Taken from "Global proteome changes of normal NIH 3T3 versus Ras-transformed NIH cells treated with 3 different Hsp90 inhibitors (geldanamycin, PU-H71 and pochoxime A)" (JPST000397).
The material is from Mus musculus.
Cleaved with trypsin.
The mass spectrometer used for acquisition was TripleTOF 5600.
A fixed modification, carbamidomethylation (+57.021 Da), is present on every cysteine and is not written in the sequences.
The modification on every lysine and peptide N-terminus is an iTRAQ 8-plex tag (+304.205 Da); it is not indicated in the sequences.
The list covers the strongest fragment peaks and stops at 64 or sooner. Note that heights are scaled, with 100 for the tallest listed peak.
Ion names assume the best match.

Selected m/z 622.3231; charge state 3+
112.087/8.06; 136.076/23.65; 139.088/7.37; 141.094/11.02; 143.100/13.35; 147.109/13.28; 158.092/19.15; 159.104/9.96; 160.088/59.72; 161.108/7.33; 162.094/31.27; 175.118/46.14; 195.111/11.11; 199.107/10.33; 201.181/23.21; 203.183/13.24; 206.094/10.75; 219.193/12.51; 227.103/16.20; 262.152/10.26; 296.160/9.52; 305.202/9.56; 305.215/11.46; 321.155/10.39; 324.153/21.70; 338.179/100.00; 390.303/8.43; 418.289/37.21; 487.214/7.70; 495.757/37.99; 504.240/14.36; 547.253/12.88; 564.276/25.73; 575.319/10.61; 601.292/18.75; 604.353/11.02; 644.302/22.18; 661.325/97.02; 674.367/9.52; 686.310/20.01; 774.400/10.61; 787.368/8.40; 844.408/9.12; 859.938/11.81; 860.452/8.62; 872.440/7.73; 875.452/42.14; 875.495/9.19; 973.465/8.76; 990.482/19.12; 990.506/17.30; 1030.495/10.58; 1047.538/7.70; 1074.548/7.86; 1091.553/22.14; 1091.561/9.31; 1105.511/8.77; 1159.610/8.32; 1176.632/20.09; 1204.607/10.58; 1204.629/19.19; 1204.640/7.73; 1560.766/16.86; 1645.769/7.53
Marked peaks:
175.118 y1
338.179 y2
564.276 y4
661.325 y5
774.400 y6
875.452 y7
990.482 y8
1105.511 y9
418.289 b1
604.353 b3
875.495 b5
990.506 b6
495.757 b6 2+
1091.561 b7
1204.640 b8
158.092 y1-NH3
321.155 y2-NH3
547.253 y4-NH3
644.302 y5-NH3
973.465 y8-NH3
1074.548 b7-NH3
390.303 a1
195.111 int PP
199.107 int PE-CO
227.103 int PE
324.153 int PPE
487.214 int PPEY
112.087 imm. R-NH3
136.076 imm. Y
Candidate: LGERDDTIPPEYR, probability 99%
Mods: only the fixed ones
Molecular formula: C74[13C]7H129N22[15N]O27
Matched intensity: 57%
Species: Mus musculus
Precursor neutral mass: 1863.947 Da